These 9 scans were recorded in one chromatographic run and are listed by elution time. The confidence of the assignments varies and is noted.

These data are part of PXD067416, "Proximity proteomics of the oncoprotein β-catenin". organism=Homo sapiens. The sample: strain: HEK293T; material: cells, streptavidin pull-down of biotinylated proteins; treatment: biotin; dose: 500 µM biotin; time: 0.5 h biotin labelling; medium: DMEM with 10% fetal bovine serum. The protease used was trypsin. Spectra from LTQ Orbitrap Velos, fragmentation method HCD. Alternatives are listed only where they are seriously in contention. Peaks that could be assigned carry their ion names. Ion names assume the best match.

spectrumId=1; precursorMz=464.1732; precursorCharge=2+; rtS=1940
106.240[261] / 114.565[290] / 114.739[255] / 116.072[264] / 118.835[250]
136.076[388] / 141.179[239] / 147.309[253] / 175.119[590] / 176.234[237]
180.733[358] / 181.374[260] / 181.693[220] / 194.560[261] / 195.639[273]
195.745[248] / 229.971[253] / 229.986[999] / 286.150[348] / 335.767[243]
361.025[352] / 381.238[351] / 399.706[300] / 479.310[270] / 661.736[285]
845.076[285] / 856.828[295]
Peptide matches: no peptide assigned

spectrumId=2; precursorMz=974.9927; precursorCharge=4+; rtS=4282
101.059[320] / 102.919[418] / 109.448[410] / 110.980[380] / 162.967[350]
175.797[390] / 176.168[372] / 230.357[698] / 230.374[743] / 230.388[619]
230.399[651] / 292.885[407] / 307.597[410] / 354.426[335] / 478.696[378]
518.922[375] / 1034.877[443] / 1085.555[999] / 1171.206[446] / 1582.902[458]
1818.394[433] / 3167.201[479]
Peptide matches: no reliable match

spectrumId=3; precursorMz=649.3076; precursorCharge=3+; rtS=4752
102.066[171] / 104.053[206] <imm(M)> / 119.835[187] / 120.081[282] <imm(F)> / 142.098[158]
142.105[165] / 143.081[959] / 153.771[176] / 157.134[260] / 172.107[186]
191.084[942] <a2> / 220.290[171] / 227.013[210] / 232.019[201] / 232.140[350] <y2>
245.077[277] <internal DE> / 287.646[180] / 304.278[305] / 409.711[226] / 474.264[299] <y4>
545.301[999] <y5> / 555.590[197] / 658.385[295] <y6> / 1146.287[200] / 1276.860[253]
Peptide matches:
* SMDELNHDFQALALEGR	90%
Monoisotopic mass: 1944.9000 Da
Precursor mass error: +0.5 ppm
Matched intensity: 46%
Protein's organism: Homo sapiens

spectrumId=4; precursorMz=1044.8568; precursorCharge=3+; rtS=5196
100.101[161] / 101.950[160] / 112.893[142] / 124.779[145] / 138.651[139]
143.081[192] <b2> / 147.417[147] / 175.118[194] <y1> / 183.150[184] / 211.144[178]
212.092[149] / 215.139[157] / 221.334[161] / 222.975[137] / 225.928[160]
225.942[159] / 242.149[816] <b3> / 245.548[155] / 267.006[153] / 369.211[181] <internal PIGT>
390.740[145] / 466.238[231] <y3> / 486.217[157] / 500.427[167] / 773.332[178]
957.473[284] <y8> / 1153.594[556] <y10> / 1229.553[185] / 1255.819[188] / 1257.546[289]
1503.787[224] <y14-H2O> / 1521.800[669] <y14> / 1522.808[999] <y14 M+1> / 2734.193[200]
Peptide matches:
* AAVIPPMVSC[Carbamidomethyl]TPC[Carbamidomethyl]NIPIGTPVSGYALYQR	90%
Monoisotopic mass: 3131.5606 Da
Precursor mass error: -3.8 ppm
Matched intensity: 52%
Protein's organism: Homo sapiens

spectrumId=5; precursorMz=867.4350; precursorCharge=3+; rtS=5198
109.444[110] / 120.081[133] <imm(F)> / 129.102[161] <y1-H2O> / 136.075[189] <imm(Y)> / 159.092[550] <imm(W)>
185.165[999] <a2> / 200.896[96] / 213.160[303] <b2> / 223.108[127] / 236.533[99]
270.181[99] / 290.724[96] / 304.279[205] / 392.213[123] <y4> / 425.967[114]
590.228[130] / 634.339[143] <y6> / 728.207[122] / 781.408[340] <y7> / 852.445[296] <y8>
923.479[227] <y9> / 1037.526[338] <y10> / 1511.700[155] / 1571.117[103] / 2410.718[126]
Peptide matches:
* VISYEEGKALAESWNAAFLESSAK	90%
Monoisotopic mass: 2599.2806 Da
Precursor mass error: +1.0 ppm
Matched intensity: 71%
Protein's organism: Homo sapiens

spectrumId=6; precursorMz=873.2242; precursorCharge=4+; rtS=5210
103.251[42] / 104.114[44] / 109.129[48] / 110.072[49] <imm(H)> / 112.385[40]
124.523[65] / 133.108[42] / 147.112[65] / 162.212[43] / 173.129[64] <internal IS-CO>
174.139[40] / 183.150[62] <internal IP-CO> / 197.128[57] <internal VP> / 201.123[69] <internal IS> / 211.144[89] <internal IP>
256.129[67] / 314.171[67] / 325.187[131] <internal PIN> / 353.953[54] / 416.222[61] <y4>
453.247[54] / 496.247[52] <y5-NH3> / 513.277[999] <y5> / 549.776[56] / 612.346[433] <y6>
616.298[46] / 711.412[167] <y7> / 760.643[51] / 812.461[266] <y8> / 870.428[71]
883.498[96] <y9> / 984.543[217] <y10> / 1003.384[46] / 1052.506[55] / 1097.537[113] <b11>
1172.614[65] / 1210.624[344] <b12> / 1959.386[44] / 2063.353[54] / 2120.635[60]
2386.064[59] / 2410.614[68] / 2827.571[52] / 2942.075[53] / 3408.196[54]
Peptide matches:
* MSHLKVGSAADIPINISETDLSLLTATVVPPSGR	90%
Monoisotopic mass: 3488.8549 Da
Precursor mass error: +3.7 ppm
Matched intensity: 68%
Protein's organism: Homo sapiens

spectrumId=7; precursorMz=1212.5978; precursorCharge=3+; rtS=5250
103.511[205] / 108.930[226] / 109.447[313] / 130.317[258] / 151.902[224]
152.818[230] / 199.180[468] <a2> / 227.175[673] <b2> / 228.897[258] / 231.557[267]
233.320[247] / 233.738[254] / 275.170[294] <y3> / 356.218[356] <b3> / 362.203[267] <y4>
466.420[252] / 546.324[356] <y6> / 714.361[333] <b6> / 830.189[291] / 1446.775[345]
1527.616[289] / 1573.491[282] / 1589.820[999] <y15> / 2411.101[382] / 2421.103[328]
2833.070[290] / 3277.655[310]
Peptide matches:
* LLEETQLDMNEFDNLLQPIIDTC[Carbamidomethyl]TKDAISAGK	60%

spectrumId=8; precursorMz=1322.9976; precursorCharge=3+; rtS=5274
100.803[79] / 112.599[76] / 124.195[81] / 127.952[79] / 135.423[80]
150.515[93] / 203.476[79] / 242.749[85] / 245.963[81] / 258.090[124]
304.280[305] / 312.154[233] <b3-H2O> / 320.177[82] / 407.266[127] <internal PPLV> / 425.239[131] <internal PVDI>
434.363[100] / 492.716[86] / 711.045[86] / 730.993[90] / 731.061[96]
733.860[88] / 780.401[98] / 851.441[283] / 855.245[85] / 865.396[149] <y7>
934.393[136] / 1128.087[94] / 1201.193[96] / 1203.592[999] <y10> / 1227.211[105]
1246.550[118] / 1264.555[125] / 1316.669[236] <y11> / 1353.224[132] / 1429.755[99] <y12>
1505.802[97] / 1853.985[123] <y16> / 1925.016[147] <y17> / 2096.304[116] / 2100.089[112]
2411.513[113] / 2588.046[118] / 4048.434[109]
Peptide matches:
* ESIPC[Carbamidomethyl]PTESVYPPLVNC[Carbamidomethyl]VAPVDIILPQITSNMWAR	60%

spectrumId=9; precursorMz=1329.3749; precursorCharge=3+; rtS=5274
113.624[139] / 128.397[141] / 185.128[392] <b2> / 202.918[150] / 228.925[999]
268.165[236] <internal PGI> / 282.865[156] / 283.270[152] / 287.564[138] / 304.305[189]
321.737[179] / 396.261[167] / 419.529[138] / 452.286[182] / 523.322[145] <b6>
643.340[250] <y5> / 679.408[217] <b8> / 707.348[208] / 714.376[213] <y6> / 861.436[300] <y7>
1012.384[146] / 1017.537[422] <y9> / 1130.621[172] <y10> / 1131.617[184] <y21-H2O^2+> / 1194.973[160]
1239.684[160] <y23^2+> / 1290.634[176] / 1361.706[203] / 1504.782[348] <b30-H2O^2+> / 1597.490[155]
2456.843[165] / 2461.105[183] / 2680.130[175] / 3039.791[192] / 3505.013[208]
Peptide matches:
* IAAPGIGVWNPAFDVTPHDLITGGIITELGVFAPEELR	60%